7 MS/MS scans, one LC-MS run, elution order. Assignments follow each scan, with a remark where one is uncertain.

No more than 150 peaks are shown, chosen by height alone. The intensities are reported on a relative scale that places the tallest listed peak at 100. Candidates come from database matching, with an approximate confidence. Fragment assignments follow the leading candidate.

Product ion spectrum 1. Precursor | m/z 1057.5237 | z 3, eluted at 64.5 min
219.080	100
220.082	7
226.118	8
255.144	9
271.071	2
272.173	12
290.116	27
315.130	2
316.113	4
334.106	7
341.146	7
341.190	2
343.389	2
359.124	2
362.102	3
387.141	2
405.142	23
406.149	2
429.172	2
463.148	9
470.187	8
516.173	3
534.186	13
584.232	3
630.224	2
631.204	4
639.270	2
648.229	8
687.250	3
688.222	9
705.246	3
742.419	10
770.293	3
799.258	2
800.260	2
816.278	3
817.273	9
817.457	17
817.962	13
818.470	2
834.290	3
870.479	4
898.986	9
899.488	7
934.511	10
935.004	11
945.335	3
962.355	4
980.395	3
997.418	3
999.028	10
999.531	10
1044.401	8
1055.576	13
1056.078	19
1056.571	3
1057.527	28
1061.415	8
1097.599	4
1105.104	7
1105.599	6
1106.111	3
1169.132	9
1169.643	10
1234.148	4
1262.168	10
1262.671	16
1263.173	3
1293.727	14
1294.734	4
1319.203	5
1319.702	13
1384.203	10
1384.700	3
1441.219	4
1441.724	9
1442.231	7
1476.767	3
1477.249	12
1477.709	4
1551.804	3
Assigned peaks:
  272.17 y2+
  742.42 y7+
  870.48 y8+
  1097.60 y10+
  1293.73 y12+
  817.46 y15++
  898.99 y16++
  934.51 y17++
  999.03 y18++
  1055.58 y19++
  1105.10 y20++
  1169.13 y21++
  1262.17 y23++
  1319.20 y24++
  1441.22 y26++
  219.08 b2+
  290.12 b3+
  405.14 b4+
  534.19 b5+
  648.23 b6+
  705.25 b7+
  834.29 b8+
  962.36 b9+
  1061.42 b10+
  255.14 y2-NH3+
  226.12 b3-CH4SO+
  341.15 b4-CH4SO+
  470.19 b5-CH4SO+
  516.17 b5-H2O+
  584.23 b6-CH4SO+
  630.22 b6-H2O+
  631.20 b6-NH3+
  687.25 b7-H2O+
  688.22 b7-NH3+
  770.29 b8-CH4SO+
  816.28 b8-H2O+
  817.27 b8-NH3+
  945.34 b9-NH3+
  997.42 b10-CH4SO+
  1044.40 b10-NH3+
  1057.53 prec+++
  315.13 internal GEQ
  316.11 internal ADE
  334.11 internal M(+15.99)AD
  429.17 internal NGEQ
  463.15 internal M(+15.99)ADE
  220.08 b2+ isotope
  406.15 b4+ isotope
  817.96 y15++ isotope
  818.47 y15++ 2nd isotope
  899.49 y16++ isotope
  999.53 y18++ isotope
  1056.08 y19++ isotope
  1056.57 y19++ 2nd isotope
  1105.60 y20++ isotope
  1169.64 y21++ isotope
  1262.67 y23++ isotope
  1263.17 y23++ 2nd isotope
  1294.73 y12+ isotope
  1319.70 y24++ isotope
  1441.72 y26++ isotope
  1442.23 y26++ 2nd isotope
Sequence: AM(+15.99)ADENGEQVLEAYPSRPVQVQGLNSVPR, probability 99%
Formula: C134H216N40O47S; Share of listed intensity explained: 89%

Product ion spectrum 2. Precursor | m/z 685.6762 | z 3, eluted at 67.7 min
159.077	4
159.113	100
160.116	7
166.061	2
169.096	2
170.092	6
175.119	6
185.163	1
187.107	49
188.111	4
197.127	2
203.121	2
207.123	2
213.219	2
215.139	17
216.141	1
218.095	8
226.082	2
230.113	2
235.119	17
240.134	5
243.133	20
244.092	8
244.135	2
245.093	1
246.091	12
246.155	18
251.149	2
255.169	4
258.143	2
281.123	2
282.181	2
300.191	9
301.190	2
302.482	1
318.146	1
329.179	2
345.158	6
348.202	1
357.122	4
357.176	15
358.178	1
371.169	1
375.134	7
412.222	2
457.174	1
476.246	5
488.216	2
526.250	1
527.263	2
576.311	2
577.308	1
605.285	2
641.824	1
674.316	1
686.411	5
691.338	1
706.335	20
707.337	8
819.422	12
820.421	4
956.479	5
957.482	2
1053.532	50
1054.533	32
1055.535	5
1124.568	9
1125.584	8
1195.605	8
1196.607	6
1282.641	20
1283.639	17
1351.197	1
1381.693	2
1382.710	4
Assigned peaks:
  175.12 y1+
  246.16 y2+
  476.25 y4+
  605.29 y5+
  706.34 y6+
  819.42 y7+
  956.48 y8+
  1053.53 y9+
  527.26 y9++
  1124.57 y10+
  1195.61 y11+
  1282.64 y12+
  641.82 y12++
  1381.69 y13+
  187.11 b2+
  300.19 b3+
  674.32 b6+
  230.11 y4-NH3++
  345.16 y6-NH3++
  169.10 b2-H2O+
  282.18 b3-H2O+
  526.25 b5-NH3+
  159.11 a2+
  159.08 internal SA
  197.13 internal IT-H2O
  207.12 internal PH-CO
  215.14 internal IT
  218.10 internal NM-CO
  226.08 internal EN-H2O
  235.12 internal PH
  240.13 internal AAP
  243.13 internal LE
  244.09 internal EN
  246.09 internal NM
  251.15 internal HI
  258.14 internal VSA
  318.15 internal MVS
  329.18 internal VSAA
  348.20 internal PHI
  357.12 internal ENM-H2O
  357.18 internal LEN
  375.13 internal ENM
  488.22 internal LENM
  160.12 a2+ isotope
  188.11 b2+ isotope
  216.14 internal IT isotope
  244.14 internal LE isotope
  245.09 internal EN isotope
  358.18 internal LEN isotope
  707.34 y6+ isotope
  820.42 y7+ isotope
  957.48 y8+ isotope
  1054.53 y9+ isotope
  1055.54 y9+ 2nd isotope
  1196.61 y11+ isotope
  1283.64 y12+ isotope
Sequence: SVLENMVSAAPHITETEAR, probability 99%
Formula: C86H143N25O31S; Share of listed intensity explained: 92%

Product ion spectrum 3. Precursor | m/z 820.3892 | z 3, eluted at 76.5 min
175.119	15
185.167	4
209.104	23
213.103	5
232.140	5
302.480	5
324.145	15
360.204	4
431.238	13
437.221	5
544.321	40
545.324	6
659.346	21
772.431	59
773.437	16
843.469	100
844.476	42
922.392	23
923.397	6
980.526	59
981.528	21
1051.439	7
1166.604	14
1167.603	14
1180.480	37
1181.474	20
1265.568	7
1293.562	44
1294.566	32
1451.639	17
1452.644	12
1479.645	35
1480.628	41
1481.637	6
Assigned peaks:
  175.12 y1+
  232.14 y2+
  360.20 y3+
  431.24 y4+
  544.32 y5+
  659.35 y6+
  772.43 y7+
  843.47 y8+
  980.53 y9+
  1166.60 y10+
  922.39 b8+
  1051.44 b9+
  1180.48 b10+
  1293.56 b11+
  1479.65 b12+
  1265.57 a11+
  1451.64 a12+
  209.10 internal HA
  324.15 internal WH
  545.32 y5+ isotope
  773.44 y7+ isotope
  844.48 y8+ isotope
  923.40 b8+ isotope
  981.53 y9+ isotope
  1167.60 y10+ isotope
  1181.47 b10+ isotope
  1294.57 b11+ isotope
  1452.64 a12+ isotope
Sequence: YGREEATDEELWHALDIAQGR, probability 99%
Formula: C106H159N31O37; Share of listed intensity explained: 92%

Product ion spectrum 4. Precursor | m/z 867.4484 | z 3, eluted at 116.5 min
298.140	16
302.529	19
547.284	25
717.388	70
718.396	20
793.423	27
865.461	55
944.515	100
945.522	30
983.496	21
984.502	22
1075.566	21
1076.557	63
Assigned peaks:
  547.28 y6+
  717.39 y8+
  944.52 y11+
  1075.57 y12+
  793.42 b8+
  718.40 y8+ isotope
  945.52 y11+ isotope
Sequence: SLHDVGLAAWFGGTLMGAVGLNGGTAK, probability 60%

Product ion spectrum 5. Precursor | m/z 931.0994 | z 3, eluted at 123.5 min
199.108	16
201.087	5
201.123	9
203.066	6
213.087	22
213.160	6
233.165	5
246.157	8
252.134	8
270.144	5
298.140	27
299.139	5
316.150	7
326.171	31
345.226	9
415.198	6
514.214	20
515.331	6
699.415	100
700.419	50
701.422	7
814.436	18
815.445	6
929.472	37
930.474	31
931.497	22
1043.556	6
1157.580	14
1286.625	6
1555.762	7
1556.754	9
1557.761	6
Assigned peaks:
  246.16 y2+
  345.23 y3+
  515.33 y5+
  699.42 y7+
  814.44 y8+
  929.47 y9+
  1157.58 y11+
  1286.63 y12+
  1555.76 y15+
  203.07 b2+
  316.15 b3+
  298.14 b3-H2O+
  199.11 internal PT
  201.09 internal AE
  201.12 internal SL
  213.09 internal PD
  213.16 internal LV
  252.13 internal PTA-H2O
  270.14 internal PTA
  326.17 internal PDL
  415.20 internal LWD
  514.21 internal PTAED
  700.42 y7+ isotope
  701.42 y7+ 2nd isotope
  815.45 y8+ isotope
  930.47 y9+ isotope
  1556.75 y15+ isotope
  1557.76 y15+ 2nd isotope
Sequence: DSLWDYPDLMPTAEDIDDPSGLVAR, probability 90%
Formula: C122H183N29O44S; Share of listed intensity explained: 93%

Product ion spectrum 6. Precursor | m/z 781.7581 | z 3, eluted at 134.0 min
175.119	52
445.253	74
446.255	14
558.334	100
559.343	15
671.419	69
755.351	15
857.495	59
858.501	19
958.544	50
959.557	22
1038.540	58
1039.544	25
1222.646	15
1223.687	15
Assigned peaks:
  175.12 y1+
  445.25 y4+
  558.33 y5+
  671.42 y6+
  857.50 y7+
  958.54 y8+
  1038.54 b10+
  1222.65 b12+
  446.26 y4+ isotope
  858.50 y7+ isotope
  1039.54 b10+ isotope
Sequence: IGIAGHNLFDIAYTWLLAQAR, probability 90%
Formula: C110H167N29O28; Share of listed intensity explained: 89%

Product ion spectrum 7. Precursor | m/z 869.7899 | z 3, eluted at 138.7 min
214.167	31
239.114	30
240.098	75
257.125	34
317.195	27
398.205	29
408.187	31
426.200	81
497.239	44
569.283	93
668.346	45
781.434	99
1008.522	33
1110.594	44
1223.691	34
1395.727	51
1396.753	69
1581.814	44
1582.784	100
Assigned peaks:
  317.20 y3+
  569.28 y5+
  668.35 y6+
  781.43 y7+
  1110.59 y10+
  1223.69 y11+
  1395.73 y13+
  1581.81 y14+
  257.13 b2+
  239.11 b2-H2O+
  240.10 b2-NH3+
  426.20 b4-NH3+
  497.24 b5-NH3+
Sequence: QQSVAAGLSALWGDIETVLVHDAAR, probability 90%
Formula: C114H183N33O37; Share of listed intensity explained: 70%

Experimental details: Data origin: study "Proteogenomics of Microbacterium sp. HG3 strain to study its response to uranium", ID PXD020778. Source species: Microbacterium sp. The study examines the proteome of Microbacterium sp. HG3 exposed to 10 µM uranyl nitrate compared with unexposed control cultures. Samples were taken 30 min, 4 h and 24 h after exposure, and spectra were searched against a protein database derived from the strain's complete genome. Sample conditions: strain: HG3. Protein cleavage by trypsin. Mass spectrometer used: Q Exactive HF.